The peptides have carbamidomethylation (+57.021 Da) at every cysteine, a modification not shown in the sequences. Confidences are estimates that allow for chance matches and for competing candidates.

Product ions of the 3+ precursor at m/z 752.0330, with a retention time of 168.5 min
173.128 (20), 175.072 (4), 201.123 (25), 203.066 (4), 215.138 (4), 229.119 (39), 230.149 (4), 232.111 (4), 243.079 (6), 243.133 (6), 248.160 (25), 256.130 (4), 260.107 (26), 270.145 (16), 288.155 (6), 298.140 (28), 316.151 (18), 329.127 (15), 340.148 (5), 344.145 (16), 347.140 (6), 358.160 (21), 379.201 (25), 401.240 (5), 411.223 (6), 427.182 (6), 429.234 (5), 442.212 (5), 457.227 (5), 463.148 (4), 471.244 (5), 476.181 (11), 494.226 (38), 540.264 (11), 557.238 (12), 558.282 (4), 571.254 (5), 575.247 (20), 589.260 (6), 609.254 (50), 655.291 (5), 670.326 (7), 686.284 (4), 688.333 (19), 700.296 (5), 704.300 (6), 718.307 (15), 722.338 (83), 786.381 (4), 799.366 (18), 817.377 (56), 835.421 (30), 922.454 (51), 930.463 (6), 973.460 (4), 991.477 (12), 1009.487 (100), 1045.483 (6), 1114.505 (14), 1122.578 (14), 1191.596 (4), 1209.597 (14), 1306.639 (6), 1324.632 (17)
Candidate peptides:
1. VCSIDLEIDSLSSLLDDMTK | 99%
Mods: only the fixed ones
Chemical formula: C94H160N22O37S2
Calculated monoisotopic mass: 2253.0756 Da
Intensity explained: 90%
Cleavages seen: 16 of 19
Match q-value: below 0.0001
Protein match: Zyxin (Zyx, Q62523)
Neutral mass: 2253.077 Da
Stretches of unproven order: V1-C2, I4-D5, T19-K20
Fragment ions: 248.160 (y2+), 379.201 (y3+), 494.226 (y4+), 609.254 (y5+), 722.338 (y6+), 835.421 (y7+), 922.454 (y8+), 1009.487 (y9+), 1122.578 (y10+), 1209.597 (y11+), 1324.632 (y12+), 260.107 (b2+), 347.140 (b3+), 575.247 (b5+), 688.333 (b6+), 817.377 (b7+), 930.463 (b8+), 1045.483 (b9+), 230.149 (y2-H2O+), 991.477 (y9-H2O+), 1191.596 (y11-H2O+), 329.127 (b3-H2O+), 442.212 (b4-H2O+), 557.238 (b5-H2O+), 670.326 (b6-H2O+), 799.366 (b7-H2O+), 1114.505 (b10-H2O+), 232.111 (a2+), 173.128 (int(SI-CO)), 175.072 (int(SS)), 201.123 (int(SI)), 203.066 (int(DS)), 215.138 (int(LE-CO)), 229.119 (int(ID)), 243.133 (int(LE)), 270.145 (int(SLS-H2O)), 288.155 (int(SLS)), 298.140 (int(SID-H2O)), 316.151 (int(SID)), 340.148 (int(DLE-H2O)), 344.145 (int(LDD)), 358.160 (int(DLE)), 401.240 (int(LSSL)), 429.234 (int(SIDL)), 457.227 (int(LLDD)), 463.148 (int(DDMT)), 471.244 (int(IDLE)), 476.181 (int(CSID))

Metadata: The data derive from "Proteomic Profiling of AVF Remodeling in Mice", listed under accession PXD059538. Source organism: Mus musculus. The protein sample was treated with trypsin for digestion. These spectra were measured on Q Exactive HF.